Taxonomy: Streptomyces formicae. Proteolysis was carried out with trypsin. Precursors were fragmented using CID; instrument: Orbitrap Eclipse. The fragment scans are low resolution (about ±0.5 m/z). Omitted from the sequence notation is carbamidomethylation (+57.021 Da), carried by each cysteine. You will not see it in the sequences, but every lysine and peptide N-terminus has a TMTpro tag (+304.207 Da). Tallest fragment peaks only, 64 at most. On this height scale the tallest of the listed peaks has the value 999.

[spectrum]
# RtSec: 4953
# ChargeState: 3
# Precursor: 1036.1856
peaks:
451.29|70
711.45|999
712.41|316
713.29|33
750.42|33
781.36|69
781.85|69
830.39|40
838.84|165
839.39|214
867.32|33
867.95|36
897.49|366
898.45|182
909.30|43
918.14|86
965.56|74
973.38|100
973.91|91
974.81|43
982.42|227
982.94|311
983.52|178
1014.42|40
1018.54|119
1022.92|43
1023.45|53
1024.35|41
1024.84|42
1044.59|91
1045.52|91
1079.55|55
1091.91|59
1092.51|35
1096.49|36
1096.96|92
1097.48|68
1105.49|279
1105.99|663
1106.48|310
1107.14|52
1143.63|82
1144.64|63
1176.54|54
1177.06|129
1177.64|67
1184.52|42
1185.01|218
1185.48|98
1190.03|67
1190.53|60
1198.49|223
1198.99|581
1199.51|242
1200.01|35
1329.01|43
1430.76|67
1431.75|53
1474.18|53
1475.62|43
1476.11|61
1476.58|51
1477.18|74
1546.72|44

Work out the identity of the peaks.
711.45 (y(3)); 1105.99 (b(18)++); 1198.99 (b(19)++); 897.49 (y(4)); 712.41 (y(3) M+1); 982.94 (b(16)++); 1199.51 (b(9)-NH3); 839.39 (b(13)++); 898.45 (y(4) M+1); 973.38 (b(16)-H2O++); 1096.96 (b(18)-H2O++ or b(18)-NH3++); 1044.59 (y(5)); 918.14 (b(15)++); 1143.63 (y(6)); 965.56 (b(7)); 451.29 (y(1)); 781.36 (b(12)++); 1430.76 (y(9)); 1144.64 (y(6) M+1); 1079.55 (b(8)); 1431.75 (y(9) M+1); 1014.42 (y(14)++); 867.32 (b(14)++); 750.42 (b(4))

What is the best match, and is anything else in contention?
VQFASGANHTEDDGTEVFWPYK
Estimated confidence: very strong

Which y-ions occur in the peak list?
y1, y3, y4, y5, y6, y9 and y14.

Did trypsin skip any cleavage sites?
Zero missed sites.

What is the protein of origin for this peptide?
2-oxoglutarate oxidoreductase, alpha subunit (KY5_4744c, A0A291QDR7), residues 452 to 473.

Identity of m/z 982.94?
The ion observed at m/z 982.94 is b(16)++. It represents the first 16 residues (VQFASGANHTEDDGTE), charge 2+.